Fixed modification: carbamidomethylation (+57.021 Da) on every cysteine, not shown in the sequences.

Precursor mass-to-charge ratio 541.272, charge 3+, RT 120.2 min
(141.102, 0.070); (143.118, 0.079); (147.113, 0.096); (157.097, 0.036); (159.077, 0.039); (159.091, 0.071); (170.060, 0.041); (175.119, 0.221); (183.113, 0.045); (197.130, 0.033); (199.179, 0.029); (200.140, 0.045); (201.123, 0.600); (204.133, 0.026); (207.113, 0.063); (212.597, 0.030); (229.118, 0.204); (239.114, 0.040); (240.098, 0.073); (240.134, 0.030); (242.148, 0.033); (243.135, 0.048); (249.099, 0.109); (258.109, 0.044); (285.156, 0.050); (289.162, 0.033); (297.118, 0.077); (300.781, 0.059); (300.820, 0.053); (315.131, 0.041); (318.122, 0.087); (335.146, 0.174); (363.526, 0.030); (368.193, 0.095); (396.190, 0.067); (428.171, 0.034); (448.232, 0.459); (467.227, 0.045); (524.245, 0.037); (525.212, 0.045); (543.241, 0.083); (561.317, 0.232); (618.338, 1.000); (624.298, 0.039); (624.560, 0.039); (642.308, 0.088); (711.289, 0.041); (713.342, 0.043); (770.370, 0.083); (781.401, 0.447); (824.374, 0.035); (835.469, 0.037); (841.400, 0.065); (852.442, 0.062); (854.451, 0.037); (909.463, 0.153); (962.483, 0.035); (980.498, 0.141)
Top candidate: DLEQGVAGAYGLLCR
Probability correct: 99%
Modified residues: only the fixed ones
Share of listed intensity explained: 75%
Cleavages seen: 11 of 14
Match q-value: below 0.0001
Residues whose order the peaks leave open: D1-L2, E3-G5
Marked peaks: y1+ +R 175.119, y2+ +C 335.146, y3+ +L 448.232, y4+ +L 561.317, y5+ +G 618.338, y6+ +Y 781.401, y7+ +A 852.442, y8+ +G 909.463, y9+ +A 980.498, b2+ +DL 229.118, b5+ +EQG 543.241, b6+ +V 642.308, b7+ +A 713.342, b8+ +G 770.370, b9+ +A 841.400, y2-NH3+ 318.122, b6-H2O+ 624.298, b9-NH3+ 824.374, a2+ 201.123, internal-GV 157.097, internal-EQ-H2O 240.098, internal-LE 243.135, internal-EQ 258.109, internal-QGV 285.156, internal-EQG-H2O 297.118, internal-EQG 315.131

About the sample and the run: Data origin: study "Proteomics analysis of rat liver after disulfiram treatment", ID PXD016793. In terms of species, the sample is from Rattus norvegicus. Recorded for this sample: strain: Sprague-Dawley; material: liver; treatment: none (standard diet alone); dose: 0 mg/kg body weight; medium: standard diet; time: 12 weeks. Peptides were produced with trypsin as the protease. Run on Q Exactive, fragmented with HCD.